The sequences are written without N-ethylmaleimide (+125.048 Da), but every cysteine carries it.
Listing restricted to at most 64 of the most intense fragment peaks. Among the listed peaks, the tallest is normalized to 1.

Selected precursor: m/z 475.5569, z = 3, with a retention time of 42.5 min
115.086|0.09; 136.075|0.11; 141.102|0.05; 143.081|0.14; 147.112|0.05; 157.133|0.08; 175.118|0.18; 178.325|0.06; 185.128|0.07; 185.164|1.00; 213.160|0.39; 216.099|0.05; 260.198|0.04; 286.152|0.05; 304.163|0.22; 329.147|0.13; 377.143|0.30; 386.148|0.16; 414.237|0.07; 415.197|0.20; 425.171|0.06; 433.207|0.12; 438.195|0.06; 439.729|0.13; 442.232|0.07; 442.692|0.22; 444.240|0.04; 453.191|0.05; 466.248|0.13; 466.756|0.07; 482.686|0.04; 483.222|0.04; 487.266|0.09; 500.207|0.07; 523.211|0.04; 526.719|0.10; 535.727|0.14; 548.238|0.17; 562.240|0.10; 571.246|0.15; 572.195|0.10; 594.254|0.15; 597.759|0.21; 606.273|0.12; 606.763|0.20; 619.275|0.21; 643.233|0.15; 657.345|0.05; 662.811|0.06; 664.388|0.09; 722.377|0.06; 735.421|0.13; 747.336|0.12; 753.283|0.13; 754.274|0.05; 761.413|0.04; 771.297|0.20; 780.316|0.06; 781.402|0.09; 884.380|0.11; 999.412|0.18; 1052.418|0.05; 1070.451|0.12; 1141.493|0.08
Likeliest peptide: VLAAADIQADEER with an aluminium ion in place of three protons (+23.958 Da) (unlocalised)
Confidence: 0.90
Neutral mass: 1423.649 Da
Peak identities:
y1: 175.118
y2: 304.163
y3: 433.207
y4: 572.195
y5: 643.233
y6: 771.297
y6^2+: 386.148
y7: 884.380
y7^2+: 442.692
y8: 999.412
y8^2+: 500.207
y9: 1070.451
y9^2+: 535.727
y10: 1141.493
y10^2+: 571.246
y11^2+: 606.763
b2: 213.160
y2-H2O: 286.152
y3-H2O: 415.197
y6-H2O: 753.283
y6-NH3: 754.274
y6-H2O^2+: 377.143
y9-H2O: 1052.418
y9-H2O^2+: 526.719
y10-H2O^2+: 562.240
y11-H2O^2+: 597.759
a2: 185.164
internal AAAD: 329.147

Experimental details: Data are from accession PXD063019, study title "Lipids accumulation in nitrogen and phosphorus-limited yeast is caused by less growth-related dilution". The study's record names Yarrowia lipolytica and Rhodotorula toruloides. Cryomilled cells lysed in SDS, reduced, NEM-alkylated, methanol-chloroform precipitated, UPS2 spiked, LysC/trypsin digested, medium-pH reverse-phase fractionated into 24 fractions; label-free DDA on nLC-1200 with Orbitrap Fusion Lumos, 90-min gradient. Sample details: strain: IFO0880; material: cells; method: label-free data-dependent acquisition, Orbitrap Fusion Lumos. For digestion, trypsin was used. Fragmentation: HCD.